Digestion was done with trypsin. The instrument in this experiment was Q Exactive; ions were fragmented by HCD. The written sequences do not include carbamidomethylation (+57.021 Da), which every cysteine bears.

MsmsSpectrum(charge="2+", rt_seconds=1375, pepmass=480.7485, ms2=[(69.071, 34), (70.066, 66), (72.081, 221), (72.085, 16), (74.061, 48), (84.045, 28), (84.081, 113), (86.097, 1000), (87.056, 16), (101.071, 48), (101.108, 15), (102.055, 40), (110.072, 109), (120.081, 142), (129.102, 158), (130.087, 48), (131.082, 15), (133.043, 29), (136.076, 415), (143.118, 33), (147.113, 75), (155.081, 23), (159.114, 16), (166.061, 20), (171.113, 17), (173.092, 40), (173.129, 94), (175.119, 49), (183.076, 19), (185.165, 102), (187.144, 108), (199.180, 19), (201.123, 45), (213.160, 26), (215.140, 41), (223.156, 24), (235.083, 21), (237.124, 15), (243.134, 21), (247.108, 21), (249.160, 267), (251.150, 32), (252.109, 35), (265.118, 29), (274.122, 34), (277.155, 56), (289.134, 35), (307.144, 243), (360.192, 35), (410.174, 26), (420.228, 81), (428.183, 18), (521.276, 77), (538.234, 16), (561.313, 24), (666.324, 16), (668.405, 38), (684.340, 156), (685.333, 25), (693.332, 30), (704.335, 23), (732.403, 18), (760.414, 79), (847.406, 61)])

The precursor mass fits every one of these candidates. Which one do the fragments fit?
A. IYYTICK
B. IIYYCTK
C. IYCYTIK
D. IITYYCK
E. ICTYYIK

Option A. Matching b and y ions: 7 for A, 2 for B, 4 for C, 3 for D and 4 for E.

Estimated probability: 99%
Marked peaks: 86.097 is immonium L/I, 136.076 is immonium Y, 249.160 is a2, 307.144 is y2, 129.102 is y1-H2O, 684.340 is y5, 84.081 is immonium K-NH3, 187.144 is internal-TI-CO, 420.228 is y3, 521.276 is y4, 147.113 is y1, 847.406 is y6, 277.155 is b2, 74.061 is immonium T, 130.087 is y1-NH3, 215.140 is internal-TI, 289.134 is y2-H2O, 274.122 is internal-IC, 133.043 is immonium C(cam), 265.118 is internal-YT, 410.174 is internal-YYT-H2O, 247.108 is internal-YT-H2O, 428.183 is internal-YYT, 538.234 is internal-YTIC, 666.324 is y5-H2O, 101.108 is immonium K, 237.124 is internal-YT-CO